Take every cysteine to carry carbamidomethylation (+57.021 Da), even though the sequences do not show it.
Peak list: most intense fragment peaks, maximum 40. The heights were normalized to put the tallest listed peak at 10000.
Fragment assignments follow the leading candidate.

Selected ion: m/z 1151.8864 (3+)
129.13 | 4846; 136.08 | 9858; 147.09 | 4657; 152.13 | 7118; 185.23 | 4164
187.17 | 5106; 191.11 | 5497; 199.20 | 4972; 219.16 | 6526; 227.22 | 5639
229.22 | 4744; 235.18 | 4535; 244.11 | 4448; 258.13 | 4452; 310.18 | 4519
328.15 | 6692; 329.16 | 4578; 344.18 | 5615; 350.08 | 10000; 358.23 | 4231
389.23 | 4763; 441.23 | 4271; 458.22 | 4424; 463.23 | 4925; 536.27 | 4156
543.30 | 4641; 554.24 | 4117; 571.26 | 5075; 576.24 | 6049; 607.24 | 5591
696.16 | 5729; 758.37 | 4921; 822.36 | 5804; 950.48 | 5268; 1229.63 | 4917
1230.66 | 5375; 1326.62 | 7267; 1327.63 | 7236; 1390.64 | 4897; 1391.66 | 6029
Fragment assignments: y1+ 147.09 | y3+ 389.23 | y4+ 536.27 | y5+ 607.24 | y7+ 822.36 | y8+ 950.48 | y12+ 1390.64 | b2+ 219.16 | b5+ 576.24 | y1-H2O+ 129.13 | a2+ 191.11
Proposed peptide: AFLDEVDQLSQQNISM[Oxidation]DLPETLQSQAM[Oxidation]LEK
Certainty: high
Next best: none in contention
Precursor mass error: +1.3 ppm; Explained intensity: 27%; Cleavages seen: 9 of 29; Source protein: Protein HemX (hemX, P09127); Protein positions: 326-355; Species: Escherichia coli; Order not fixed by the main ion series: A1-F2, L3-E5, V6-L18, P19-L22, S24-Q25, L28-E29

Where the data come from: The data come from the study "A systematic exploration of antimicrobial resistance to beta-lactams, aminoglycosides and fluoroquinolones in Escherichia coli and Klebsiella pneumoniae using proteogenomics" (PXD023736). Organism(s): Escherichia coli. Experimental condition: material: cell pellet; medium: Mueller-Hinton II broth; time: overnight culture. Protease for the digest: trypsin. The instrument in this experiment was Orbitrap Fusion Lumos; ions were fragmented by HCD. MS2 resolution: low (0.5 m/z tolerance).